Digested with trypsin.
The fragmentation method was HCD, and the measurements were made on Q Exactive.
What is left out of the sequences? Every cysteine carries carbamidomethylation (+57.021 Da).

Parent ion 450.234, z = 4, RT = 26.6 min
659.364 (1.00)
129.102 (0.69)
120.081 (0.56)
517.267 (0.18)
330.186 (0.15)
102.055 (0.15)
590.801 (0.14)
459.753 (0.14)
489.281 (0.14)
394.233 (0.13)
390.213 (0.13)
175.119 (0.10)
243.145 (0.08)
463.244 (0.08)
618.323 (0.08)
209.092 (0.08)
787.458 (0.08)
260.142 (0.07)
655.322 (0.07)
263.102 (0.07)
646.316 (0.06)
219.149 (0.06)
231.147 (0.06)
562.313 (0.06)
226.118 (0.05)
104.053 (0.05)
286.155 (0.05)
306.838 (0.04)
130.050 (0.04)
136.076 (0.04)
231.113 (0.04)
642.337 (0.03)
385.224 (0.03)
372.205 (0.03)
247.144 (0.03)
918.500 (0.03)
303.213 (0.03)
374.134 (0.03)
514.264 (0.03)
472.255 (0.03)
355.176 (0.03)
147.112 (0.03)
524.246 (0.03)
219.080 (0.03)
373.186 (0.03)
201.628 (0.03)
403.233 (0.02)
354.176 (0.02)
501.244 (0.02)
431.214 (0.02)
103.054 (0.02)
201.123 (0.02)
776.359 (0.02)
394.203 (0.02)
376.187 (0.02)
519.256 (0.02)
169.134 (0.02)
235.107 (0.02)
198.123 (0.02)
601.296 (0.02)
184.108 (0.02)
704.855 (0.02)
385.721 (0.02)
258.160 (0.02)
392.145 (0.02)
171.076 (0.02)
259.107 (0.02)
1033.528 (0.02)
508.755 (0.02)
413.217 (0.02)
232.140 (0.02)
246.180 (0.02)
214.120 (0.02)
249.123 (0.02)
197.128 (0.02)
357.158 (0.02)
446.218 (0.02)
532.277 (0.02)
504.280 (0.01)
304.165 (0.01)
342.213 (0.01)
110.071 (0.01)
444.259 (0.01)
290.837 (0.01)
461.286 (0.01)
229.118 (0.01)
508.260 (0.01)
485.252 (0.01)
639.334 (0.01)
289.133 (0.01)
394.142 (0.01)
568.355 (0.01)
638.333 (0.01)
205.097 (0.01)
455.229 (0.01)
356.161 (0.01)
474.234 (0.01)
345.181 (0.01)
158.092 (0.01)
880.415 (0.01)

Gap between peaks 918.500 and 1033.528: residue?
gap=115.028; residue=aspartate (D); residue mass=115.027

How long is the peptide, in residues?
14 residues long.

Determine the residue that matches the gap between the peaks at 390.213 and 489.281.
That is a gap of 99.068, so it matches valine (V) (residue mass 99.068).

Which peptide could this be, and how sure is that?
NKFVEFDMKPVCKR, probability 0.99

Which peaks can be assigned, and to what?
immonium E (102.055); immonium M (104.053); immonium F (120.081); y_1-NH3 (158.092); int(PV-CO) (169.134); y_1 (175.119); int(PV) (197.128); int(VE-CO) (201.123); int(FV-CO) (219.149); b_2-NH3 (226.118); int(VE) (229.118); int(FD-CO) (235.107); b_2 (243.145); int(FV) (247.144); int(MK) (260.142); int(FD) (263.102); int(CK) (289.133); y_2 (303.213); y_7 3+ (306.838); y_5 2+ (330.186); y_8 3+ (345.181); int(PVC) (357.158); b_3-H2O (372.205); b_3-NH3 (373.186); int(EFD-H2O) (374.134); int(FVE) (376.187); y_6-NH3 2+ (385.721); b_3 (390.213); int(EFD) (392.145); int(FDM) (394.142); y_9 3+ (394.203); y_6 2+ (394.233); y_3-NH3 (446.218); y_7 2+ (459.753); a_4 (461.286); y_3 (463.244); b_4-NH3 (472.255); int(KPVC) (485.252); b_4 (489.281); int(KFVE) (504.280); y_8-H2O 2+ (508.260); y_8-NH3 2+ (508.755); y_8 2+ (517.267); y_4 (562.313); y_9 2+ (590.801); b_5-NH3 (601.296); b_5 (618.323); y_5-NH3 (642.337); y_10-H2O 2+ (646.316); y_10 2+ (655.322); y_5 (659.364); y_11 2+ (704.855); y_6 (787.458); b_7 (880.415); y_7 (918.500); y_8 (1033.528)

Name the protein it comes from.
LIM and senescent cell antigen-like-containing domain protein 2 (LIMS2, Q7Z4I7), residues 294 to 307.